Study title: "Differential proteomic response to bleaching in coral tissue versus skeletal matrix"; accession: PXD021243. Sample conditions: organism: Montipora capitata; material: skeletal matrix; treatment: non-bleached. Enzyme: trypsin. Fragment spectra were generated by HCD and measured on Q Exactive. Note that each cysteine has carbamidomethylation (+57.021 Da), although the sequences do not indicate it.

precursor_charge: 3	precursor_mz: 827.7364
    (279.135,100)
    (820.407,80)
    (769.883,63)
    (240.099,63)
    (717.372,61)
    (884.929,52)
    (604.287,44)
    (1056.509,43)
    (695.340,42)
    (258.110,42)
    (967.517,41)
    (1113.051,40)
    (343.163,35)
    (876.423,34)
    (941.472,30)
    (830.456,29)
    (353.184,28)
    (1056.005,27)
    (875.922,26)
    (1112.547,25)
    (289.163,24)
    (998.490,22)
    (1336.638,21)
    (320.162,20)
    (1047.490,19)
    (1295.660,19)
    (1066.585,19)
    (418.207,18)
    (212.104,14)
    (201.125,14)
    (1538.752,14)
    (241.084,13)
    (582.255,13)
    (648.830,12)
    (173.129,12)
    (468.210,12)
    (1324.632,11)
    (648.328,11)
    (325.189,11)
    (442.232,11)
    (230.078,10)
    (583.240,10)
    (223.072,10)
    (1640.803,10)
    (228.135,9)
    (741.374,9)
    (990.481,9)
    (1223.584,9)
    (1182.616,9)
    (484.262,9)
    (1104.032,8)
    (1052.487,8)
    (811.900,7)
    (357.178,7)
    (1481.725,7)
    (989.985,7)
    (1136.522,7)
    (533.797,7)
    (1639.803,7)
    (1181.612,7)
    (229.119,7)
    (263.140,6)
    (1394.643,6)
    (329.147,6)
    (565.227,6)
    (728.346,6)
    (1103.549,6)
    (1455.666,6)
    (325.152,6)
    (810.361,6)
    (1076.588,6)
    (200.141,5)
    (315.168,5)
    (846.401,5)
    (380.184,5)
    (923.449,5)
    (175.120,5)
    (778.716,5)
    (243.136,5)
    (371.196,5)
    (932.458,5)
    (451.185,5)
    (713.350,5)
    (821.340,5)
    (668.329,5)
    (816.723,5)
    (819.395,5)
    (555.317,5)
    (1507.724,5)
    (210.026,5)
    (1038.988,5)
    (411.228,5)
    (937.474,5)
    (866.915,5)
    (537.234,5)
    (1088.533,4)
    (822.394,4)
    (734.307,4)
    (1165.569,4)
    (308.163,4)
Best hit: EQLDNLETGWNDVHILWENR (confidence 0.99)
PTMs: none
Precursor error: +6.2 ppm
Backbone bonds with an ion: 18 of 19
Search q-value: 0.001
Measured neutral mass: 2480.187 Da
Ion assignments: 175.120 -> y1 | 289.163 -> y2 | 418.207 -> y3 | 604.287 -> y4 | 717.372 -> y5 | 830.456 -> y6 | 967.517 -> y7 | 484.262 -> y7++ | 1066.585 -> y8 | 533.797 -> y8++ | 1181.612 -> y9 | 1295.660 -> y10 | 648.328 -> y10++ | 1481.725 -> y11 | 741.374 -> y11++ | 1538.752 -> y12 | 769.883 -> y12++ | 1639.803 -> y13 | 820.407 -> y13++ | 884.929 -> y14++ | 941.472 -> y15++ | 998.490 -> y16++ | 1056.005 -> y17++ | 1112.547 -> y18++ | 258.110 -> b2 | 371.196 -> b3 | 713.350 -> b6 | 811.900 -> y13-NH3++ | 875.922 -> y14-H2O++ | 876.423 -> y14-NH3++ | 932.458 -> y15-H2O++ | 989.985 -> y16-NH3++ | 1047.490 -> y17-NH3++ | 1103.549 -> y18-H2O++ | 1104.032 -> y18-NH3++ | 240.099 -> b2-H2O | 241.084 -> b2-NH3 | 353.184 -> b3-H2O | 468.210 -> b4-H2O | 582.255 -> b5-H2O | 583.240 -> b5-NH3 | 695.340 -> b6-H2O | 200.141 -> NL-CO internal | 201.125 -> LD-CO internal | 228.135 -> NL internal | 229.119 -> LD internal | 230.078 -> DN internal | 243.136 -> LE internal | 329.147 -> NDV internal | 343.163 -> LDN internal | 357.178 -> QLD internal | 648.830 -> y10++ iso1 | 990.481 -> y16-NH3++ iso1 | 1056.509 -> y17++ iso1 | 1113.051 -> y18++ iso1 | 1182.616 -> y9 iso1 | 1640.803 -> y13 iso1